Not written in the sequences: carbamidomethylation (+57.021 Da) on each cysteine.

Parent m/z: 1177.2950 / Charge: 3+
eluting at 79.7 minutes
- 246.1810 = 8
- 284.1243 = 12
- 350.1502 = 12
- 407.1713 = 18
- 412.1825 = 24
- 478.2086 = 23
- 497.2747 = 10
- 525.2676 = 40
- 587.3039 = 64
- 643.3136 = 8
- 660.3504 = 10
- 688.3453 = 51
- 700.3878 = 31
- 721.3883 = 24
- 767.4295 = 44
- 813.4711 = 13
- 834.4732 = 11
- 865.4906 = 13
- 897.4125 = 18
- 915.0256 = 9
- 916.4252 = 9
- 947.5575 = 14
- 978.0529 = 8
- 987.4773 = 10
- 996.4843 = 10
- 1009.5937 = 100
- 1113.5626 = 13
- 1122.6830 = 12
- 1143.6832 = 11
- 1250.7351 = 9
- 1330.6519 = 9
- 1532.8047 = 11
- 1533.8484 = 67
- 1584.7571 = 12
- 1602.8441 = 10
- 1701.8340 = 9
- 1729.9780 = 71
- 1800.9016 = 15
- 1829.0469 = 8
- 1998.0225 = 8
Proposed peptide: YWGAPIPMATLENGTVVPVPADQLPVILPEDVK
P(correct): 0.99
Modified residues: none
Mass error: +1.5 ppm
Share of listed intensity explained: 82%
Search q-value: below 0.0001
Species: Photorhabdus laumondii
Residues the ladder does not order: Y1-W2, P5-I6, P7-A9, T10-E12, N13-V16, P18-V19, P20-D22, P25-V26, P29-D31, V32-K33
Ion assignments: 246.1810: y2, 284.1243: int(PAD), 350.1502: b2, 407.1713: b3, 412.1825: int(PADQ), 478.2086: b4, 525.2676: int(PADQL), 587.3039: y5, 643.3136: int(PMATLE), 660.3504: a6, 688.3453: b6, 700.3878: y6, 767.4295: y14(2+), 813.4711: y7, 865.4906: y16(2+), 915.0256: y17(2+), 987.4773: b9, 1009.5937: y9, 1122.6830: y10, 1250.7351: y11, 1330.6519: b12, 1533.8484: y14, 1584.7571: b15-H2O, 1701.8340: b16, 1729.9780: y16, 1800.9016: b17, 1829.0469: y17

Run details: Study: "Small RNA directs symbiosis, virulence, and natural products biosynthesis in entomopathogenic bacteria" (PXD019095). Source organism: Photorhabdus laumondii. Digest: trypsin. Recorded on Q Exactive.